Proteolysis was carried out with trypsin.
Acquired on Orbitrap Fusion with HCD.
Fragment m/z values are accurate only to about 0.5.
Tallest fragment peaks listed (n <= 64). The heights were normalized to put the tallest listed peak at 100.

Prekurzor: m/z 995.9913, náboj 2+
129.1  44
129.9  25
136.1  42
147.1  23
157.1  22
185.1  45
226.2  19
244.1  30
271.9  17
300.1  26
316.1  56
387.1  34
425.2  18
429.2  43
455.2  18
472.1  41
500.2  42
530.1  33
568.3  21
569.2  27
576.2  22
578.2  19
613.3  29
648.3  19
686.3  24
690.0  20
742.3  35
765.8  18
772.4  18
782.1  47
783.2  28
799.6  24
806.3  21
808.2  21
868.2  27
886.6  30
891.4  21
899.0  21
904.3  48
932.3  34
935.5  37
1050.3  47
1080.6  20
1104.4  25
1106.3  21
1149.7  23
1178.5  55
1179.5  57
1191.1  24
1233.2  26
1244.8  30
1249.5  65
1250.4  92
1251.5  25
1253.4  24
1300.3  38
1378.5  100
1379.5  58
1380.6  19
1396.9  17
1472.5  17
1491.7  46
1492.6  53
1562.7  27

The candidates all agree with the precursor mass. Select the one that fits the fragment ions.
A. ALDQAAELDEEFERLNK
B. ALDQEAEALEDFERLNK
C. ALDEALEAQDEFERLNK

C: ALDEALEAQDEFERLNK.

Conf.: confident, 99%
Fragment matches:
m/z 147.1: y1
m/z 530.1: y4
m/z 806.3: y6
m/z 935.5: y7
m/z 1050.3: y8
m/z 1178.5: y9
m/z 1249.5: y10
m/z 1378.5: y11
m/z 690.0: y11(2+)
m/z 1491.7: y12
m/z 1562.7: y13
m/z 782.1: y13(2+)
m/z 904.3: y15(2+)
m/z 185.1: b2
m/z 300.1: b3
m/z 429.2: b4
m/z 500.2: b5
m/z 613.3: b6
m/z 742.3: b7
m/z 129.1: y1-18
m/z 244.1: y2-17
m/z 157.1: a2
m/z 271.9: a3
m/z 1379.5: y11+i
m/z 1492.6: y12+i